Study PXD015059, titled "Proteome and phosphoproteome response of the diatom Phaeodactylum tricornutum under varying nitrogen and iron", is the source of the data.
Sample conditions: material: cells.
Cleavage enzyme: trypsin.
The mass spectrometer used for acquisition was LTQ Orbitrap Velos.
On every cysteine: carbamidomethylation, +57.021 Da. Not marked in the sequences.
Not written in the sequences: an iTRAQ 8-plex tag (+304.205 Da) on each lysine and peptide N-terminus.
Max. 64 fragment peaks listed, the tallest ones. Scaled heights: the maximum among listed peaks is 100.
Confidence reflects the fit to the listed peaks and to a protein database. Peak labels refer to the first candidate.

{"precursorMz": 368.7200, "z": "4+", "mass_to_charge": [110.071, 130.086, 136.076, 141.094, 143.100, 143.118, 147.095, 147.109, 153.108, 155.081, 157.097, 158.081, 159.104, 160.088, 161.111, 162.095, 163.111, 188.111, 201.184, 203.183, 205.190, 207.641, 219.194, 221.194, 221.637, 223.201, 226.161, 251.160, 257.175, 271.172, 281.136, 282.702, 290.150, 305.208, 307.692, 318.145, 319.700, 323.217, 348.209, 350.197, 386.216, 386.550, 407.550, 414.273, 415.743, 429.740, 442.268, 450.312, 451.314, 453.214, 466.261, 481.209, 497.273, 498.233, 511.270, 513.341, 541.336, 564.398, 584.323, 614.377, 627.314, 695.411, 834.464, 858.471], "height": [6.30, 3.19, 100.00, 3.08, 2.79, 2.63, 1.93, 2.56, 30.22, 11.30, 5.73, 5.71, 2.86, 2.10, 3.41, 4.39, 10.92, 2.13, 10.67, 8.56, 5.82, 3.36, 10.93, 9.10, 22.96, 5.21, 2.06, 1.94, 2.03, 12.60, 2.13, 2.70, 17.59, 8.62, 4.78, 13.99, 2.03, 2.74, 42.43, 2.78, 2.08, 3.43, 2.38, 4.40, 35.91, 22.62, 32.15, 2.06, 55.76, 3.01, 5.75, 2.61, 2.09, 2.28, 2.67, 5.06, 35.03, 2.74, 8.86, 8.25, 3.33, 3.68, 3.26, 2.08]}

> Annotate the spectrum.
{"451.31": "y1", "226.16": "y1^2+", "614.38": "y2", "307.69": "y2^2+", "834.46": "y4", "466.26": "y5^2+", "442.27": "b1", "221.64": "b1^2+", "541.34": "b2", "271.17": "b2^2+", "319.70": "b3^2+", "695.41": "b4", "348.21": "b4^2+", "858.47": "b5", "429.74": "b5^2+", "511.27": "b6^2+", "414.27": "a1", "513.34": "a2", "155.08": "int(PG)", "318.15": "int(PGY)", "110.07": "Imm-H", "136.08": "Imm-Y", "305.21": "cleaved tag"}

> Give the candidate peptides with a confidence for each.
HVPGYYK
Certainty: near certain, 98%

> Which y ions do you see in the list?
y1, y2, y4 and y5.

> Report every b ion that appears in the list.
b1, b2, b3, b4, b5 and b6.